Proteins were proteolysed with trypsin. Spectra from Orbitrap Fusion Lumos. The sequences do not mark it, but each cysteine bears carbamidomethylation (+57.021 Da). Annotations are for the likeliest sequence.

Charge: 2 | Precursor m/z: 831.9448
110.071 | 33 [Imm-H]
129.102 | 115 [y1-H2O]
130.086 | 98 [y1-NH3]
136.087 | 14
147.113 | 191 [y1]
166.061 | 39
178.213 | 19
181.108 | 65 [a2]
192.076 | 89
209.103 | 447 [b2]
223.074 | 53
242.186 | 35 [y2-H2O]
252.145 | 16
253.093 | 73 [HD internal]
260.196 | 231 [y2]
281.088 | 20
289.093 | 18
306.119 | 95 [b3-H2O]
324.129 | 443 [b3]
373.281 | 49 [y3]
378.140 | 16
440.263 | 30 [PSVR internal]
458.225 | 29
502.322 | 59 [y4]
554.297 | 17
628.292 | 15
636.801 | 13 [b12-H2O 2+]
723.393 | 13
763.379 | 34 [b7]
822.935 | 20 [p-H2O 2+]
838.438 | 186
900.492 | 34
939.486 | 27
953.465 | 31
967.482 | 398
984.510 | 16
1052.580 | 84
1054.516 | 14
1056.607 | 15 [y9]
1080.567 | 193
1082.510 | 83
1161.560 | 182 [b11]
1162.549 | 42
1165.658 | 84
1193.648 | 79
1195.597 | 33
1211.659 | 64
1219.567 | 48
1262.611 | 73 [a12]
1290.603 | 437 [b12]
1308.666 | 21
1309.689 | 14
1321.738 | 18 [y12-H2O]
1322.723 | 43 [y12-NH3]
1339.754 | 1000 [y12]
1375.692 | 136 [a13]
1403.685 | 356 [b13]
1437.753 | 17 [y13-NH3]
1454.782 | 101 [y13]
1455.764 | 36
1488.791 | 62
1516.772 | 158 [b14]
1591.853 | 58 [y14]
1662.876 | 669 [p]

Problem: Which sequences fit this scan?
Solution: AHDPSVRPSVDEILK
Estimated confidence: 99%
Alternative assignments: n/a

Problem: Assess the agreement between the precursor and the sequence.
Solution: m/z calculated: 831.9441. Resulting error: +0.8 ppm.

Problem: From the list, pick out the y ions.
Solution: y1, y2, y3, y4, y9, y12, y13 and y14.